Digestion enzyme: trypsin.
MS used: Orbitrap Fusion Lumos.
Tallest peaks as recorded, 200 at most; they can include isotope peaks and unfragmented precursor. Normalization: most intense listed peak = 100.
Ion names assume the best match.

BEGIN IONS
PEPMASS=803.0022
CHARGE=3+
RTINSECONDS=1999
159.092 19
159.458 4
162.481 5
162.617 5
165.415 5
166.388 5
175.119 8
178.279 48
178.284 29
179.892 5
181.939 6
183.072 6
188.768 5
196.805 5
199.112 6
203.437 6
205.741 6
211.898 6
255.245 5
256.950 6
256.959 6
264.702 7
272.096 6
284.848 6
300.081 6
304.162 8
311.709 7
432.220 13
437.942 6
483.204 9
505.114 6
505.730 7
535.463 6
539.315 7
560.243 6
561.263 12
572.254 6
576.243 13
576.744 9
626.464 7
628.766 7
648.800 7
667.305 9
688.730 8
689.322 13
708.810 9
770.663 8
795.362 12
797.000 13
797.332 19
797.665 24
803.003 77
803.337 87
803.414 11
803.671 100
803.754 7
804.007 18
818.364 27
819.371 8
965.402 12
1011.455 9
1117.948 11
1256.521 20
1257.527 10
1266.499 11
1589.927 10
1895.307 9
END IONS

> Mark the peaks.
159.09 → Imm-W
175.12 → y1
304.16 → y2
432.22 → y3
483.20 → y7(2+)
505.73 → b10(2+)
561.26 → y4
576.24 → y8(2+)
576.74 → y8(2+) iso1
628.77 → b12(2+)
667.31 → b6
689.32 → y5
795.36 → b8
797.00 → p-18(3+)
797.33 → p-18(3+) iso1
797.67 → p-18(3+) iso2
803.00 → p(3+)
803.34 → p(3+) iso1
803.67 → p(3+) iso2
804.01 → p(3+) iso3
818.36 → y6
819.37 → y6 iso1
965.40 → y7
1256.52 → b12
1257.53 → b12 iso1
1266.50 → y9

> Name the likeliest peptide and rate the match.
IGETHEGASQMDWM(+15.99)EQEQER
Probability: 99%